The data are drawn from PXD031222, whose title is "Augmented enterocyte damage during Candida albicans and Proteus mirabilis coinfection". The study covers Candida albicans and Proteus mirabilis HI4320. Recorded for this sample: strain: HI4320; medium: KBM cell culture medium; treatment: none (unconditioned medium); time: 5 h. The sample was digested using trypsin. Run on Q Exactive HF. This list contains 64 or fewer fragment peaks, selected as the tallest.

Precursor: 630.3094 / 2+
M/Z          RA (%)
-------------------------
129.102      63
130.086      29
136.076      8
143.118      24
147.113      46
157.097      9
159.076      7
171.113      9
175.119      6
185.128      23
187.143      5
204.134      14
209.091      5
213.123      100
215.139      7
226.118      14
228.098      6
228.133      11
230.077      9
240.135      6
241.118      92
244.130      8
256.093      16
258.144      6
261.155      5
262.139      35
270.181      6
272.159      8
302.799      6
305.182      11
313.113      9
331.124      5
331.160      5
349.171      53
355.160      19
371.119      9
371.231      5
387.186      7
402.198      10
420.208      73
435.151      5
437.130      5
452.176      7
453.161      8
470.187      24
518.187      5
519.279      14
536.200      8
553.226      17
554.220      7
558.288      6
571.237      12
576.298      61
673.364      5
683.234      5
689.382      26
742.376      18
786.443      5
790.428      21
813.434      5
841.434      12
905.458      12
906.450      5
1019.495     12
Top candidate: (+26)-VDNDTLGVASDK - probable
Mods: an acetaldehyde adduct on the N-terminus
Theoretical neutral mass: 1258.6041 Da
Cleavages seen: 10 of 11
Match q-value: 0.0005
Neutral mass: 1258.604 Da
Stretches of unproven order: V1-D2
Annotation: 129.102 = y1-H2O, 130.086 = y1-NH3, 143.118 = int LG-CO, 147.113 = y1, 157.097 = int GV, 159.076 = int AS, 171.113 = int LG, 187.143 = int TL-CO, 213.123 = a2, 215.139 = int TL, 228.133 = int GVA, 230.077 = int DN, 240.135 = int VAS-H2O, 241.118 = b2, 244.130 = y2-H2O, 258.144 = int VAS, 262.139 = y2, 270.181 = int LGV, 272.159 = int TLG, 313.113 = int NDT-H2O, 331.124 = int NDT, 331.160 = y3-H2O, 349.171 = y3, 355.160 = b3, 371.231 = int TLGV, 387.186 = int DTLG, 402.198 = y4-H2O, 420.208 = y4, 452.176 = b4-H2O, 453.161 = b4-NH3, 470.187 = b4, 519.279 = y5, 553.226 = b5-H2O, 558.288 = y6-H2O, 571.237 = b5, 576.298 = y6, 689.382 = y7, 790.428 = y8, 905.458 = y9, 1019.495 = y10